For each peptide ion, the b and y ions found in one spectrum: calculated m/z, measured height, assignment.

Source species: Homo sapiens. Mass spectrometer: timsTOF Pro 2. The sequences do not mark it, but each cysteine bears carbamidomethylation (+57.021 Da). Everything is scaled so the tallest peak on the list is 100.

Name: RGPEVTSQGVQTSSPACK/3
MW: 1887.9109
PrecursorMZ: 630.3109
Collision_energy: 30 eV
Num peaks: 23
307.143 71 y2+
439.705 36 y8++
440.225 48 b4+
456.730 71 b9++
475.233 74 y4+
489.240 55 y9++
506.265 42 b10++
539.294 39 b5+
562.265 37 y5+
570.294 67 b11++
620.818 48 b12++
625.296 40 y12++
640.341 36 b6+
649.297 31 y6+
664.334 41 b13++
727.373 79 b7+
750.345 100 y7+
855.432 53 b8+
878.404 49 y8+
912.453 46 b9+
1011.522 30 b10+
1034.494 45 y10+
1139.580 16 b11+

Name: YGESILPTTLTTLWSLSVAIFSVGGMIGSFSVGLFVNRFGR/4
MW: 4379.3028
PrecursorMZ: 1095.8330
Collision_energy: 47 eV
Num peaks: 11
550.251 35 b5+
663.335 100 b6+
893.975 88 y16++
922.485 49 y17++
950.996 38 y18++
1000.530 81 y19++
1044.046 76 y20++
1117.581 28 y21++
1174.123 46 y22++
1209.641 10 y23++
1277.662 36 b12+

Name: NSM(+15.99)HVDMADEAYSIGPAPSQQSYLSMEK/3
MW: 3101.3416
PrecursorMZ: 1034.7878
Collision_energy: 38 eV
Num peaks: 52
276.155 9 y2+
407.196 20 y3+
494.228 59 y4+
509.192 11 b9++
573.713 27 b10++
607.312 26 y5+
609.232 46 b11++
649.308 49 y11++
684.827 16 y12++
690.763 10 b12++
700.272 17 b6+
733.353 99 y13++
734.279 85 b13++
761.864 82 y14++
770.375 14 y6+
790.821 15 b14++
818.406 26 y15++
819.332 100 b15++
831.312 10 b7+
857.407 23 y7+
861.922 16 y16++
867.859 19 b16++
902.349 19 b8+
903.377 63 b17++
943.454 17 y17++
951.904 15 b18++
978.972 18 y18++
985.466 8 y8+
995.419 17 b19++
1017.376 14 b9+
1043.494 14 y19++
1059.449 13 b20++
1113.525 8 y9+
1123.478 14 b21++
1146.419 15 b10+
1166.994 18 b22++
1200.557 9 y10+
1217.456 20 b11+
1248.526 14 b23++
1297.609 19 y11+
1305.068 4 b24++
1348.584 12 b25++
1368.646 9 y12+
1377.623 13 y25++
1380.520 8 b12+
1414.104 8 b26++
1465.699 9 y13+
1467.552 12 b13+
1522.721 11 y14+
1580.636 5 b14+
1635.805 5 y15+
1637.657 23 b15+

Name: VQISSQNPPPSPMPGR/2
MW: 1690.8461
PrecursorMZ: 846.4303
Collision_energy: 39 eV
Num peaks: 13
329.193 100 y3+
557.286 82 y5+
643.341 62 b6+
644.318 71 y6+
741.371 85 y7+
757.384 58 b7+
838.424 91 y8+
854.437 6 b8+
935.477 53 y9+
1049.520 51 y10+
1264.610 37 y12+
1351.642 50 y13+
1363.667 46 b13+

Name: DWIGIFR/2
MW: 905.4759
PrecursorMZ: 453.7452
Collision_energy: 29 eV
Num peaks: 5
302.114 15 b2+
322.187 31 y2+
435.271 19 y3+
492.293 100 y4+
605.377 38 y5+

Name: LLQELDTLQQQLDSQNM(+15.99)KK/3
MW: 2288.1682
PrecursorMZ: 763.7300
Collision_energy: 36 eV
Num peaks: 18
355.234 85 b3+
484.277 50 b4+
597.361 33 b5+
618.306 45 y10++
664.345 48 y5+
682.335 65 y11++
738.877 27 y12++
751.377 43 y6+
789.401 35 y13++
813.435 76 b7+
846.915 100 y14++
866.404 74 y7+
903.457 18 y15++
967.978 69 y16++
979.488 64 y8+
1032.007 90 y17++
1107.546 34 y9+
1235.605 54 y10+